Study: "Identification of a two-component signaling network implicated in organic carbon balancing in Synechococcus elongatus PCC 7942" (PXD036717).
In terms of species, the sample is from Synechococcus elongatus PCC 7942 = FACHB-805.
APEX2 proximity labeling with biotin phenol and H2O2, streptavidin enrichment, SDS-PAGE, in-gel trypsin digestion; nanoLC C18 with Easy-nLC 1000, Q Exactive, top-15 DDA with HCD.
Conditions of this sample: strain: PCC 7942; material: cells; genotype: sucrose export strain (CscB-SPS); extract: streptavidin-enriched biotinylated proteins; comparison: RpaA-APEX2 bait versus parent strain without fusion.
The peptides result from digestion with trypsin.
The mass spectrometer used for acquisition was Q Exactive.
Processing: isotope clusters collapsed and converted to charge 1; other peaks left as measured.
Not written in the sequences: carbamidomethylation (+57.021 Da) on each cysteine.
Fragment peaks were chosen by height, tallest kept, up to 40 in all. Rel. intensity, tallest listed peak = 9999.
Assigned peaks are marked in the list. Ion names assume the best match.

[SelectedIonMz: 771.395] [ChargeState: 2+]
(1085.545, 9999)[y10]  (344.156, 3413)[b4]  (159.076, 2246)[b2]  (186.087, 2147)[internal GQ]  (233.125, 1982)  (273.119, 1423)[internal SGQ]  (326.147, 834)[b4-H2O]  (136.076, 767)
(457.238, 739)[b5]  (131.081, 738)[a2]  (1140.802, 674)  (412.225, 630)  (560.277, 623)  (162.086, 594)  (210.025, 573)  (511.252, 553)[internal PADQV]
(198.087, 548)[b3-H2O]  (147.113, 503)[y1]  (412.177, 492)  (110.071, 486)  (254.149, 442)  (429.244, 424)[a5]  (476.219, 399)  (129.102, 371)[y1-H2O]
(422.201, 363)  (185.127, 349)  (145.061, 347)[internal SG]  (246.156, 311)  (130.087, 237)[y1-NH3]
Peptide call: ASGQIPADQVGELEK [high, 90%]
Formula: C65H108N18O25; Bond coverage: 4 of 14; Order taken from the database: A1-S2, G3-Q4, P6-E14